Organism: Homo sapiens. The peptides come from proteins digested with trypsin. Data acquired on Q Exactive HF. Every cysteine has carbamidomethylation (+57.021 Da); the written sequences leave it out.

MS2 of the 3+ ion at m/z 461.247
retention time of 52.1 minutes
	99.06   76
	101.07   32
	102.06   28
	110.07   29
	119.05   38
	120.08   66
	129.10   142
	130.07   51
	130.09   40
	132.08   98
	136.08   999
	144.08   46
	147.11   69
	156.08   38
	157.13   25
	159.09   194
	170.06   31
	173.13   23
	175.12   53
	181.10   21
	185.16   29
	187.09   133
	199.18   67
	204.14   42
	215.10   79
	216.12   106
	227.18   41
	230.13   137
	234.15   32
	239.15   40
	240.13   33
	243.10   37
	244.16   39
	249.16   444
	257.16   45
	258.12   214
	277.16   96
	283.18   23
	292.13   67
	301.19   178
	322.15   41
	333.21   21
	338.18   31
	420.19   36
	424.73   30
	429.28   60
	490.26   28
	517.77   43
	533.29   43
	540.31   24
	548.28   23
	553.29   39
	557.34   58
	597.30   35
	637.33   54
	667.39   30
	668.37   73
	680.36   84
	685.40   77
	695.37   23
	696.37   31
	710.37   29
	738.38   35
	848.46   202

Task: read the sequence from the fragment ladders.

The 3+ precursor at m/z 461.247 corresponds to a neutral mass of 1380.719 Da.

y series read C-terminus first; origin at water plus a proton (19.018):
y1 147.11: +128.09 = K
y2 204.14: +57.03 = G
y3 301.19: +97.05 = P
y4 429.28: +128.09 = K
y5 557.34: +128.06 = Q
y6 685.40: +128.06 = Q
y7 848.46: +163.06 = Y
Remaining mass between the last y ion and MH+: 533.27 = an unread stretch

These singly charged ions give only part of the sequence: [533.27 Da]YQQKPGK.

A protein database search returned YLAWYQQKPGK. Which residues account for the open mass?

YLAW accounts for the 533.27 gap (calc. 533.264).
Whole peptide: calculated 1380.719 Da, measured 1380.719.

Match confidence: almost certain
Matched peaks: 147.11 -> y1+, 204.14 -> y2+, 301.19 -> y3+, 429.28 -> y4+, 557.34 -> y5+, 685.40 -> y6+, 848.46 -> y7+, 424.73 -> y7++, 517.77 -> y8++, 553.29 -> y9++, 277.16 -> b2+, 129.10 -> y1-H2O+, 130.09 -> y1-NH3+, 283.18 -> y3-H2O+, 540.31 -> y5-NH3+, 668.37 -> y6-NH3+, 249.16 -> a2+, 230.13 -> int. AW-CO, 257.16 -> int. QK, 258.12 -> int. AW, 292.13 -> int. YQ, 420.19 -> int. YQQ, 548.28 -> int. YQQK, 101.07 -> imm Q, 136.08 -> imm Y, 159.09 -> imm W